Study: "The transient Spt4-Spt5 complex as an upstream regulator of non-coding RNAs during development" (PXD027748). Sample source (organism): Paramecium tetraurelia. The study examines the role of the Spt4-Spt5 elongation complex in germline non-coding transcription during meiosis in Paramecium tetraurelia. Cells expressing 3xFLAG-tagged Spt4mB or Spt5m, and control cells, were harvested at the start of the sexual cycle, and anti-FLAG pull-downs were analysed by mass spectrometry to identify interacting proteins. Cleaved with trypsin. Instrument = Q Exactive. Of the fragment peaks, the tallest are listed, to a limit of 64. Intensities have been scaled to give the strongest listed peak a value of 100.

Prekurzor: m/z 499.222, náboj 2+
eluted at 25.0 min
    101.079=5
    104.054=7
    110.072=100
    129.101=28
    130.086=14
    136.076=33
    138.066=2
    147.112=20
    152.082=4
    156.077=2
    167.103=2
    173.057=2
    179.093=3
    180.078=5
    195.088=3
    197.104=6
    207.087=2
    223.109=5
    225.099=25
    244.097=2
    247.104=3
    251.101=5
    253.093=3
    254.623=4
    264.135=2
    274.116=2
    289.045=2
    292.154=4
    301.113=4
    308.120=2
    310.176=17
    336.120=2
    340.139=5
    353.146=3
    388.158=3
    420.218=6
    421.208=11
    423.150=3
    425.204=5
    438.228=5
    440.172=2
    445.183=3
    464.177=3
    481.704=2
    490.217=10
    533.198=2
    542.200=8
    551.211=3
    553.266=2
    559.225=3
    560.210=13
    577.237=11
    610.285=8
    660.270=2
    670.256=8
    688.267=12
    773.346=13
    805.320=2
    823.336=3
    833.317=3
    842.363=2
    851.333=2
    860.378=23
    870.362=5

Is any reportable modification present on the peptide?
No, none.

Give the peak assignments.
ion	m/z
y1	147.112
y2	310.176
y4	553.266
y5	610.285
y6	773.346
y7	860.378
b2	225.099
b3	388.158
b4	445.183
b5	560.210
b6	688.267
b7	851.333
y1-H2O	129.101
y1-NH3	130.086
y3-NH3	421.208
y7-H2O	842.363
b2-H2O	207.087
b5-H2O	542.200
b6-H2O	670.256
b7-H2O	833.317
a2	197.104
a6	660.270
a7	823.336
parent-H2O^2	490.217
int(GD)	173.057
int(SY-CO)	223.109
int(SY)	251.101
int(GDQ)	301.113
int(YGD)	336.120
int(SYGD)	423.150
int(YGDQ)	464.177
imm(H)	110.072
imm(Y)	136.076

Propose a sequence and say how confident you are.
  HSYGDQYK (firm)